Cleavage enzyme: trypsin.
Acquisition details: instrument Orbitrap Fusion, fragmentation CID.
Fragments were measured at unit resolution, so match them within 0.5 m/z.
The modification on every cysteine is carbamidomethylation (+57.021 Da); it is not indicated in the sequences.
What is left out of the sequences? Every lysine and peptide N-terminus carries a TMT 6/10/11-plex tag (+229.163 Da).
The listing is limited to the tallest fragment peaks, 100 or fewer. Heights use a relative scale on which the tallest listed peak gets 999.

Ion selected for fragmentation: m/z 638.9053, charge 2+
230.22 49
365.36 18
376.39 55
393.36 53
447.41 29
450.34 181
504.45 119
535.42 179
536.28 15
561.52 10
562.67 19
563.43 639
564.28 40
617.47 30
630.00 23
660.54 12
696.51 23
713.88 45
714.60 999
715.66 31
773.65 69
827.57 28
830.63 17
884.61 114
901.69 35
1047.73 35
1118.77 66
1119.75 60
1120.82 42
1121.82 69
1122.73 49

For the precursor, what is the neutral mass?
The m/z less the proton mass (1.00728), all multiplied by 2, is 1275.796 Da.

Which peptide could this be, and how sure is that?
YGIPIGAK - 0.99

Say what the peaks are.
y5: 714.60
b3: 563.43
b2: 450.34
a3: 535.42
y3: 504.45
y7: 884.61
b5: 773.65
y1: 376.39
b1: 393.36
b3 isotope: 564.28
b7: 901.69
y5 isotope: 715.66
y4: 617.47
y2: 447.41
y6: 827.57
y5-18: 696.51
precursor-18^2+: 630.00
a1: 365.36
b6: 830.63
b4: 660.54

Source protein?
von Willebrand factor A domain-containing protein 8 (Vwa8, Q8CC88), residues 1022 to 1029.

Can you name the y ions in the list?
y1, y2, y3, y4, y5, y6 and y7.

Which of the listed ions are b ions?
b1, b2, b3, b4, b5, b6 and b7.